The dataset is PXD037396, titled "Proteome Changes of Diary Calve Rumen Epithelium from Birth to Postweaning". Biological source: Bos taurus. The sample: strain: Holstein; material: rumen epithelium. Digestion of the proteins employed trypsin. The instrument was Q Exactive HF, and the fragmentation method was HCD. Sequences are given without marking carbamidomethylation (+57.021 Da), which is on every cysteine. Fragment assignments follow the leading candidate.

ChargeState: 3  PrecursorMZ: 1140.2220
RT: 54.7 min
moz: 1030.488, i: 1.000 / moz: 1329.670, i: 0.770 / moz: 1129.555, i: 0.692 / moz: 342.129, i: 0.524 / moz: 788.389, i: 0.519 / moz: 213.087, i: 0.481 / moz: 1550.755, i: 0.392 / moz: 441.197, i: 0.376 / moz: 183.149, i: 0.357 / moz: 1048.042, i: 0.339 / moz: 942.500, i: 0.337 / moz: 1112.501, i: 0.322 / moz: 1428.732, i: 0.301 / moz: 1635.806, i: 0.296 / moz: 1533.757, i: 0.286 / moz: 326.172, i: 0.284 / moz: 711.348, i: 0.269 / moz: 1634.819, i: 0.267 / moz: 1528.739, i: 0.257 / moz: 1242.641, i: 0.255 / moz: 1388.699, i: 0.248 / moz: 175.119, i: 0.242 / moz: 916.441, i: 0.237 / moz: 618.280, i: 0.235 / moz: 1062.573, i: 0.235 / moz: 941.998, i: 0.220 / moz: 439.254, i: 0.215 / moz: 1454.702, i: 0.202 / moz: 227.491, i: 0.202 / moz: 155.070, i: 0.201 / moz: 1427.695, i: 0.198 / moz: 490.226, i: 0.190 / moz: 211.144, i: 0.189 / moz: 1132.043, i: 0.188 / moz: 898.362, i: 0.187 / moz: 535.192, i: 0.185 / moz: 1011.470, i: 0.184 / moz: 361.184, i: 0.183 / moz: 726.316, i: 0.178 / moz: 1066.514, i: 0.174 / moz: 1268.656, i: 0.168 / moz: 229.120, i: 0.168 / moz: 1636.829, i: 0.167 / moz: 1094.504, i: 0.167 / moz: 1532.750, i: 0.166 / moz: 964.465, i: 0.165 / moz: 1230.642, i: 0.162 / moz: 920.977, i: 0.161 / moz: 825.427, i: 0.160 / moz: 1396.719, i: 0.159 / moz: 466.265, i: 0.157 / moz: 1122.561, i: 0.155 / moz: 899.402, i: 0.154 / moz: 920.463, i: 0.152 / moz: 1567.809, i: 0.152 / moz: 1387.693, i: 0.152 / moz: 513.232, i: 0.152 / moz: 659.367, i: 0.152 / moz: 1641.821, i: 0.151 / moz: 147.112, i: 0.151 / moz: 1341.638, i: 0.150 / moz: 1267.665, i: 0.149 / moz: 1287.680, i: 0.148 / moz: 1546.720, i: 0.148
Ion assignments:
1030.488  y9
1329.670  y12
1129.555  y10
342.129  int(PDE)
788.389  y7
1550.755  b14
441.197  int(PDEV)
1428.732  y13
1533.757  b14-H2O isotope
326.172  b3
1242.641  y11
175.119  y1
916.441  y8
618.280  y5
439.254  b4
490.226  y4
361.184  y3
726.316  int(PWNQAE)
229.120  b2
1532.750  b14-H2O
Likeliest peptide: VEPIPWNQAEGDLTPDEVVSLVNQGLQEGER (confidence 0.99)
PTMs: none
Formula: C148H232N40O53
Theoretical neutral mass: 3417.6688 Da
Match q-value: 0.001
Neutral mass: 3417.644 Da
Residues the ladder does not order: V1-E2, P5-T14, P15-V18, G25-L26, G29-E30